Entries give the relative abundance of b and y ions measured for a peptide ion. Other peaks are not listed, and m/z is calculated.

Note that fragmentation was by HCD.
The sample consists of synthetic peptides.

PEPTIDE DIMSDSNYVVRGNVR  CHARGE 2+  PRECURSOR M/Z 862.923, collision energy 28
picco 175.119: 17 <y1+>
picco 229.118: 8 <b2+>
picco 360.159: 3 <b3+>
picco 445.252: 7 <y4+>
picco 447.191: 2 <b4+>
picco 538.802: 3 <y9++>
picco 582.318: 100 <y10++>
picco 639.831: 3 <y11++>
picco 748.867: 5 <y13++>
picco 805.409: 84 <y14++>
picco 926.356: 3 <b8+>
picco 1025.424: 2 <b9+>
picco 1280.594: 3 <b11+>
picco 1451.658: 3 <b13+>
picco 1550.727: 7 <b14+>

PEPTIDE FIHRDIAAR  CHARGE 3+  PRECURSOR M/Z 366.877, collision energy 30
picco 175.119: 10 <y1+>
picco 246.156: 2 <y2+>
picco 261.160: 1 <b2+>
picco 317.193: 5 <y3+>
picco 335.177: 3 <b5++>
picco 351.206: 7 <y6++>
picco 419.736: 100 <y7++>
picco 430.277: 5 <y4+>
picco 476.278: 32 <y8++>
picco 545.304: 4 <y5+>

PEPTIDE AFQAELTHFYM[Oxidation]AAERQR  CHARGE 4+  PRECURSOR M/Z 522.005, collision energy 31
picco 175.119: 8 <y1+>
picco 219.113: 33 <b2+>
picco 230.143: 6 <y3++>
picco 303.178: 3 <y2+>
picco 347.171: 10 <b3+>
picco 365.701: 1 <y6++>
picco 439.219: 4 <y7++>
picco 442.212: 17 <y10+++>
picco 459.279: 2 <y3+>
picco 475.895: 23 <y11+++>
picco 513.589: 26 <y12+++>
picco 520.751: 15 <y8++>
picco 556.603: 19 <y13+++>
picco 580.283: 100 <y14+++>
picco 594.285: 40 <y9++>
picco 622.969: 12 <y15+++>
picco 662.814: 47 <y10++>
picco 671.992: 3 <y16+++>
picco 713.338: 48 <y11++>
picco 713.827: 26 <b12++>
picco 761.383: 2 <b7+>
picco 769.880: 23 <y12++>
picco 834.402: 28 <y13++>
picco 869.920: 16 <y14++>

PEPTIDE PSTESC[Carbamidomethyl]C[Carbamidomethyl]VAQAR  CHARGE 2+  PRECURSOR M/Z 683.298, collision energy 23
picco 175.119: 22 <y1+>
picco 185.092: 40 <b2+>
picco 246.156: 35 <y2+>
picco 286.140: 18 <b3+>
picco 374.215: 37 <y3+>
picco 415.182: 60 <b4+>
picco 432.694: 2 <y7++>
picco 445.252: 68 <y4+>
picco 476.210: 5 <y8++>
picco 502.214: 22 <b5+>
picco 540.732: 3 <y9++>
picco 544.320: 21 <y5+>
picco 591.255: 49 <y10++>
picco 634.772: 25 <y11++>
picco 662.245: 15 <b6+>
picco 704.351: 46 <y6+>
picco 822.276: 7 <b7+>
picco 864.381: 53 <y7+>
picco 921.344: 23 <b8+>
picco 951.414: 100 <y8+>
picco 992.381: 16 <b9+>
picco 1080.456: 40 <y9+>
picco 1120.440: 16 <b10+>
picco 1181.504: 58 <y10+>
picco 1191.477: 16 <b11+>
picco 1268.536: 35 <y11+>

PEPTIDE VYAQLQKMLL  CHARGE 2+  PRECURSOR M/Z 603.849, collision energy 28
picco 132.102: 37 <y1+>
picco 245.186: 47 <y2+>
picco 263.139: 83 <b2+>
picco 334.176: 24 <b3+>
picco 376.226: 5 <y3+>
picco 416.240: 28 <b7++>
picco 462.235: 13 <b4+>
picco 481.760: 8 <b8++>
picco 504.321: 25 <y4+>
picco 554.315: 8 <y9++>
picco 575.319: 14 <b5+>
picco 632.380: 26 <y5+>
picco 703.377: 24 <b6+>
picco 745.464: 33 <y6+>
picco 831.472: 38 <b7+>
picco 873.523: 23 <y7+>
picco 944.560: 96 <y8+>
picco 962.513: 100 <b8+>
picco 1075.597: 28 <b9+>
picco 1107.623: 15 <y9+>

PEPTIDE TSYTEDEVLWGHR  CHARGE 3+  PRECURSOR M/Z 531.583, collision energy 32
picco 156.593: 1 <y2++>
picco 175.119: 19 <y1+>
picco 185.103: 1 <y3++>
picco 189.087: 33 <b2+>
picco 278.143: 7 <y4++>
picco 312.178: 9 <y2+>
picco 334.685: 8 <y5++>
picco 352.150: 4 <b3+>
picco 369.199: 71 <y3+>
picco 384.219: 2 <y6++>
picco 448.741: 2 <y7++>
picco 453.198: 2 <b4+>
picco 506.254: 8 <y8++>
picco 555.279: 100 <y4+>
picco 570.775: 12 <y9++>
picco 582.241: 1 <b5+>
picco 621.299: 27 <y10++>
picco 668.363: 70 <y5+>
picco 697.268: 3 <b6+>
picco 702.831: 15 <y11++>
picco 746.347: 5 <y12++>
picco 767.431: 21 <y6+>
picco 826.310: 4 <b7+>
picco 896.474: 12 <y7+>
picco 925.379: 1 <b8+>
picco 1011.501: 22 <y8+>
picco 1038.463: 1 <b9+>
picco 1140.543: 16 <y9+>
picco 1241.591: 7 <y10+>

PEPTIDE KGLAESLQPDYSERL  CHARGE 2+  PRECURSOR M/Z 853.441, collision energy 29
picco 186.124: 4 <b2+>
picco 288.203: 8 <y2+>
picco 299.208: 12 <b3+>
picco 370.245: 17 <b4+>
picco 417.246: 2 <y3+>
picco 440.214: 1 <y7++>
picco 499.287: 19 <b5+>
picco 504.278: 7 <y4+>
picco 586.320: 9 <b6+>
picco 667.341: 41 <y5+>
picco 699.404: 18 <b7+>
picco 704.341: 1 <y12++>
picco 782.368: 4 <y6+>
picco 787.894: 7 <b14++>
picco 789.394: 2 <y14++>
picco 827.462: 41 <b8+>
picco 879.421: 100 <y7+>
picco 924.515: 1 <b9+>
picco 1007.479: 27 <y8+>
picco 1039.542: 12 <b10+>
picco 1120.563: 15 <y9+>
picco 1202.605: 3 <b11+>
picco 1207.595: 31 <y10+>
picco 1289.637: 1 <b12+>
picco 1336.638: 19 <y11+>
picco 1407.675: 17 <y12+>
picco 1418.680: 2 <b13+>
picco 1520.759: 4 <y13+>
picco 1577.781: 15 <y14+>

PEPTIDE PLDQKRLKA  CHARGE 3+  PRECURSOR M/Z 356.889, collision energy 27
picco 211.144: 6 <b2+>
picco 218.150: 3 <y2+>
picco 308.219: 1 <y5++>
picco 326.171: 16 <b3+>
picco 331.234: 2 <y3+>
picco 369.716: 1 <b6++>
picco 372.248: 24 <y6++>
picco 426.259: 1 <b7++>
picco 429.761: 52 <y7++>
picco 454.230: 1 <b4+>
picco 486.303: 100 <y8++>
picco 490.306: 7 <b8++>
picco 615.430: 7 <y5+>
picco 738.426: 1 <b6+>
picco 743.489: 4 <y6+>
picco 858.516: 4 <y7+>

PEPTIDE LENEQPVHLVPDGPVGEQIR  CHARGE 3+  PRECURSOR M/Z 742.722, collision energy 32
picco 175.119: 45 <y1+>
picco 243.134: 40 <b2+>
picco 399.727: 7 <y7++>
picco 474.233: 8 <b8++>
picco 486.219: 8 <b4+>
picco 530.775: 17 <b9++>
picco 534.278: 39 <y10++>
picco 545.304: 9 <y4+>
picco 580.309: 9 <b10++>
picco 602.326: 43 <y5+>
picco 798.447: 18 <y7+>
picco 806.944: 18 <y15++>
picco 810.399: 8 <b7+>
picco 855.468: 61 <y8+>
picco 947.458: 15 <b8+>
picco 970.495: 23 <y9+>
picco 992.516: 12 <y18++>
picco 1060.542: 16 <b9+>
picco 1067.548: 100 <y10+>
picco 1159.611: 16 <b10+>
picco 1166.616: 16 <y11+>

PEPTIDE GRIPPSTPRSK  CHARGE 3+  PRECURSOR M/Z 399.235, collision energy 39
picco 147.113: 3 <y1+>
picco 212.637: 3 <b4++>
picco 214.130: 36 <b2+>
picco 234.145: 4 <y2+>
picco 244.153: 3 <y4++>
picco 327.214: 100 <b3+>
picco 355.203: 3 <b7++>
picco 390.246: 3 <y3+>
picco 424.267: 4 <b4+>
picco 487.299: 44 <y4+>
picco 588.346: 8 <y5+>
picco 608.352: 9 <b6+>
picco 675.378: 15 <y6+>
picco 772.431: 7 <y7+>

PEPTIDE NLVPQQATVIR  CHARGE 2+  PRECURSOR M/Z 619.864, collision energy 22
picco 175.119: 1 <y1+>
picco 228.134: 32 <b2+>
picco 288.203: 1 <y2+>
picco 327.203: 57 <b3+>
picco 387.271: 1 <y3+>
picco 408.240: 1 <y7++>
picco 424.255: 1 <b4+>
picco 456.767: 50 <y8++>
picco 488.319: 1 <y4+>
picco 506.301: 15 <y9++>
picco 552.314: 1 <b5+>
picco 559.356: 1 <y5+>
picco 562.843: 1 <y10++>
picco 680.373: 1 <b6+>
picco 687.415: 1 <y6+>
picco 751.410: 1 <b7+>
picco 815.473: 1 <y7+>
picco 852.457: 1 <b8+>
picco 912.526: 100 <y8+>
picco 951.526: 1 <b9+>
picco 1011.595: 7 <y9+>
picco 1064.610: 1 <b10+>

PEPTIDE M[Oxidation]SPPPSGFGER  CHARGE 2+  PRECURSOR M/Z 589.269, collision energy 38
picco 175.119: 54 <y1+>
picco 235.075: 10 <b2+>
picco 375.182: 35 <y7++>
picco 423.709: 100 <y8++>
picco 472.235: 21 <y9++>
picco 565.273: 9 <y5+>
picco 652.305: 27 <y6+>
picco 749.358: 98 <y7+>
picco 846.410: 88 <y8+>
picco 943.463: 50 <y9+>